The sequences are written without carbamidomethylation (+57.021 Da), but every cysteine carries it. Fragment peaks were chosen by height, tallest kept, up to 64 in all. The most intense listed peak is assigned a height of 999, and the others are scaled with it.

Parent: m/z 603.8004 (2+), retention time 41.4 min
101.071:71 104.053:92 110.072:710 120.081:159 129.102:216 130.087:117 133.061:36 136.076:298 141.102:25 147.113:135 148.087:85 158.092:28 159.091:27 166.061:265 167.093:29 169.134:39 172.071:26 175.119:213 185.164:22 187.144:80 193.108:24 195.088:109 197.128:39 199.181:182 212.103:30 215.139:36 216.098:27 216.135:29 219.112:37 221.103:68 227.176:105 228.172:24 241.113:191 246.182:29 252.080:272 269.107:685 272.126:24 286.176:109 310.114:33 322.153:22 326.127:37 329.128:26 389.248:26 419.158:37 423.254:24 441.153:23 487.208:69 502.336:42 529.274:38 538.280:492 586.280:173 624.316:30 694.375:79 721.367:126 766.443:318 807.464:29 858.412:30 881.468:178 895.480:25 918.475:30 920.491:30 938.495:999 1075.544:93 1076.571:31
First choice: MHGDYTLTLR (confidence 99%)
Elemental formula: C52H83N15O16S
Calculated mass: 1205.5863 Da
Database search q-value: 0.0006
Taxon: Homo sapiens
Order taken from the database: Y5-T6, T8-L9
Interpreted peaks: y1+ = 175.119; y3+ = 389.248; y4+ = 502.336; y6+ = 766.443; y7+ = 881.468; y8+ = 938.495; y9+ = 1075.544; y9++ = 538.280; b2+ = 269.107; b3+ = 326.127; b4+ = 441.153; y1-NH3+ = 158.092; y8-H2O+ = 920.491; y9-H2O++ = 529.274; a2+ = 241.113; int(HG-CO) = 167.093; int(TL-CO) = 187.144; int(HG) = 195.088; int(TL-H2O) = 197.128; int(TL) = 215.139; int(HGD) = 310.114; imm M = 104.053; imm H = 110.072; imm Y = 136.076

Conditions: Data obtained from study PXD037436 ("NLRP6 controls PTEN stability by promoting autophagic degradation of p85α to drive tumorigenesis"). Species sampled: Homo sapiens. Conditions of this sample: treatment: Flag-p85α plasmid transfection; extract: anti-Flag immunoprecipitation, SDS-PAGE in-gel digest. enzyme=trypsin. Instrument = Q Exactive; fragmentation = HCD.